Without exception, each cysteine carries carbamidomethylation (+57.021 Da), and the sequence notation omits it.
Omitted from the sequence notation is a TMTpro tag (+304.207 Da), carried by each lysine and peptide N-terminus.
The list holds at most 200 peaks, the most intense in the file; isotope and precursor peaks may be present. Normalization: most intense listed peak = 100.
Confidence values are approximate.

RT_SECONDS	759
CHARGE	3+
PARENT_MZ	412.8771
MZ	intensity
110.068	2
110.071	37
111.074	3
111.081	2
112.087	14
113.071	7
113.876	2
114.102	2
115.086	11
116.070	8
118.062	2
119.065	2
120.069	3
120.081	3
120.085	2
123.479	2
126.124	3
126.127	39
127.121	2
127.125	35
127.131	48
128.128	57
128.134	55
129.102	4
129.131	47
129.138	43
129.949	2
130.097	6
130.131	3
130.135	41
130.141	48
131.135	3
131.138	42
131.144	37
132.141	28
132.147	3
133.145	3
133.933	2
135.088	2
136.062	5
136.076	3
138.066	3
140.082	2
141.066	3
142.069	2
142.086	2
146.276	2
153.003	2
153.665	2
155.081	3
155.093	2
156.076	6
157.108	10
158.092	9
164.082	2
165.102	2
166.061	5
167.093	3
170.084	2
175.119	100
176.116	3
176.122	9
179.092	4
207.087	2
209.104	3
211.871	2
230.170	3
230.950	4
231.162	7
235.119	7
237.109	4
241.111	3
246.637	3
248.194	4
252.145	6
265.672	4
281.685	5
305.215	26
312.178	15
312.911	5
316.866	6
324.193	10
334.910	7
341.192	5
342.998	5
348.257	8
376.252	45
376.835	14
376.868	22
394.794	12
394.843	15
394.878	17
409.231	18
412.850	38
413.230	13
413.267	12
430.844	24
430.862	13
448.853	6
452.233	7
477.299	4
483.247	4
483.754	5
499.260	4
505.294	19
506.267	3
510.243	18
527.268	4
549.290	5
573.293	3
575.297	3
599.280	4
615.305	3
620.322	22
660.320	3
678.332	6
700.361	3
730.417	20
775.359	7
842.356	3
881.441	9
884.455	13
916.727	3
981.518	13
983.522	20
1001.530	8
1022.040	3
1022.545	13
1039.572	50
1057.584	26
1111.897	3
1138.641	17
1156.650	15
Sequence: REGT(+79.97)PHR - secure
Modified residues: phosphorylation on T4
Molecular formula: C42[13C]7H83N16[15N]2O17P
Calculated mass: 1235.6097 Da
Precursor mass error: -0.2 ppm
Backbone bonds with an ion: 5 of 6
Organism: Mus musculus
Observed mass: 1235.609 Da
Peak identities:
110.071	imm. H
111.074	imm. H isotope
112.087	imm. R-NH3
126.124	tag reporter
126.127	tag reporter
127.121	tag reporter
127.125	tag reporter
127.131	tag reporter
128.128	tag reporter
128.134	tag reporter
129.131	tag reporter
129.138	tag reporter
130.131	tag reporter
130.135	tag reporter
130.141	tag reporter
131.135	tag reporter
131.138	tag reporter
131.144	tag reporter
132.141	tag reporter
132.147	tag reporter
133.145	tag reporter
157.108	y1-H2O
158.092	y1-NH3
175.119	y1
176.122	y1 isotope
231.162	b1²⁺
246.637	y4-H3PO4²⁺
305.215	tag ion
312.178	y2
324.193	b3²⁺
409.231	y3
549.290	y5-H3PO4
678.332	y6-H3PO4
730.417	b4-H3PO4

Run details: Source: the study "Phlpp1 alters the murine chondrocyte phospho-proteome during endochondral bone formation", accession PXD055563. The origin of the sample is Mus musculus. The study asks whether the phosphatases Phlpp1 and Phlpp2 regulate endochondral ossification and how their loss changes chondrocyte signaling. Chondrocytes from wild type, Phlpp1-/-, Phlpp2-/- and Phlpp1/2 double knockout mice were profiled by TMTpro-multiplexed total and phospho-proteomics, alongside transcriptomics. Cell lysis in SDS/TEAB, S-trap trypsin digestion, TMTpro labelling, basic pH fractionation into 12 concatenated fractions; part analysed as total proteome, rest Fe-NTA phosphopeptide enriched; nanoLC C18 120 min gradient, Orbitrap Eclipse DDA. Sample details: material: chondrocytes; extract: phosphopeptide enriched (Fe-NTA); fraction: 07. enzyme=trypsin.